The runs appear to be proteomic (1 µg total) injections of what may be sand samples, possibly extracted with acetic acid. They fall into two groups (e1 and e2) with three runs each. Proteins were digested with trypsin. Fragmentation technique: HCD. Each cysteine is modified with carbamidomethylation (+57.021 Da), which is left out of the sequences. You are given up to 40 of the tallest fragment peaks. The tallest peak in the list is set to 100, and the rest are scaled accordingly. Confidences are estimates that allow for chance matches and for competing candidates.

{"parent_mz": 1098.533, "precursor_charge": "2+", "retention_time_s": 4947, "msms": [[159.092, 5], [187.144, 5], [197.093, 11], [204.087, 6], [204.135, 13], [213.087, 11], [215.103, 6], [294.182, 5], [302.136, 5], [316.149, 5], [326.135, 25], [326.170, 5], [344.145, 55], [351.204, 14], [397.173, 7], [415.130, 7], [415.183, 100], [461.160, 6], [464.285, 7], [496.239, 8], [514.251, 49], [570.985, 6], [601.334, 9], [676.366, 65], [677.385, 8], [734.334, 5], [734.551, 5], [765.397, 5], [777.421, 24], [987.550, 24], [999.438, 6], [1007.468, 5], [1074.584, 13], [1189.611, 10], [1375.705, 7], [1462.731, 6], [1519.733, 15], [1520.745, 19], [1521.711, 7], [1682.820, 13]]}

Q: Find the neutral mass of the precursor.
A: Using (m/z − 1.00728) × 2, the mass is 2195.051 Da.

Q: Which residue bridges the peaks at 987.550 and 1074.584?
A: The spacing comes out at 87.034. That corresponds to serine (S), residue mass 87.032.

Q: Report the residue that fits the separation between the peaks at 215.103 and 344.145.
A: Peak-to-peak difference 129.042; matches glutamate (E), residue mass 129.043.

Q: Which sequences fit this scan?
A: [Acetyl]-ATEAVYGSWDSPITPDLFGK
Estimated confidence: 99%
Also possible: none

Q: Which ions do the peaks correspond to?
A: {"159.092": "imm(W)", "197.093": "b2-H2O", "204.135": "y2", "213.087": "int PD", "215.103": "b2", "302.136": "int TEA", "316.149": "a3", "326.135": "b3-H2O", "326.170": "int PDL", "344.145": "b3", "351.204": "y3", "397.173": "b4-H2O", "415.183": "b4", "464.285": "y4", "496.239": "b5-H2O", "514.251": "b5", "676.366": "y6", "734.334": "b7", "777.421": "y7", "987.550": "y9", "1074.584": "y10", "1189.611": "y11", "1375.705": "y12", "1462.731": "y13", "1519.733": "y14", "1520.745": "y14 13C", "1682.820": "y15"}

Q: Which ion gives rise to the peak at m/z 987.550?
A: The ion y9 accounts for m/z 987.550: the last 9 residues (PITPDLFGK), charge 1+.

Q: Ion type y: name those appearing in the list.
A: y2, y3, y4, y6, y7, y9, y10, y11, y12, y13, y14 and y15.

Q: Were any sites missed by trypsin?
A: No missed cleavages.